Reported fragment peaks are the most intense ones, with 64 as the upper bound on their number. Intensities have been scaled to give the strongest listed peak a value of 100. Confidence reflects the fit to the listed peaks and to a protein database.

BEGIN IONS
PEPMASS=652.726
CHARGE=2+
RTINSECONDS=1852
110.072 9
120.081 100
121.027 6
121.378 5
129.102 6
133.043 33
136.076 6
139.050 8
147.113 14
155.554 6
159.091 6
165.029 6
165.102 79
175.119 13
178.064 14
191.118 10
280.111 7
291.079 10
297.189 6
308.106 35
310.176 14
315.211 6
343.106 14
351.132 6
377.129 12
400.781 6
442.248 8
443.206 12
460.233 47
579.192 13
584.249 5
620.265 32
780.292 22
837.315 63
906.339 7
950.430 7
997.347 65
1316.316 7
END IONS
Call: FC[Carbamidomethyl]C[Carbamidomethyl]GC[Carbamidomethyl]C[Carbamidomethyl]PGMR
Reliability: very strong
Also possible: nothing close
Chemical formula: C49H77N17O15S5
Matched intensity: 61%
Backbone bonds with an ion: 7 of 9
Protein's organism: Sparus aurata
Observed mass: 1303.437 Da
Peak annotations:
120.081,imm F
997.347,y8
837.315,y7
460.233,y4
308.106,b2
133.043,imm C(cam)
620.265,y5
780.292,y6
175.119,y1
579.192,y9++
443.206,y4-NH3
280.111,a2

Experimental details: Sample origin: Sparus aurata. The sample: material: liver; trial: net handling; time: 45 days. The digestion used trypsin. The instrument in this experiment was Q Exactive.